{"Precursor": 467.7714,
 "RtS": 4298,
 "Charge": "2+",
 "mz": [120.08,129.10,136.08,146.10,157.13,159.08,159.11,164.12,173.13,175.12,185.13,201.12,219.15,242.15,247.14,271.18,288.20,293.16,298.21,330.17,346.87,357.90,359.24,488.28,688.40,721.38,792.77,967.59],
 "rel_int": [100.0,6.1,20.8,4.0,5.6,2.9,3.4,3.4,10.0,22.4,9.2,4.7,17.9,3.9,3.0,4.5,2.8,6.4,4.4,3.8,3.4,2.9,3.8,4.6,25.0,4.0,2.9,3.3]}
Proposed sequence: FVSLEALR, probability 99%
PTMs: none
Elemental formula: C43H71N11O12
Precursor error: -0.1 ppm
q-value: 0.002
Organism: Proteus mirabilis
Measured neutral mass: 933.528 Da
Specificity: one end was not made by the enzyme
Identified fragments:
120.08 → immonium F
157.13 → internal AL-CO
173.13 → internal SL-CO
175.12 → y1
185.13 → internal AL
201.12 → internal SL
219.15 → a2
247.14 → b2
271.18 → y2-NH3
288.20 → y2
330.17 → internal SLE
359.24 → y3
488.28 → y4
688.40 → y6

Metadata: Species listed for the study: Candida albicans and Proteus mirabilis HI4320. Conditions of this sample: strain: HI4320; medium: KBM cell culture medium; treatment: none (unconditioned medium); time: 5 h. Protein digestion was performed with trypsin. Analysis was carried out on Q Exactive HF.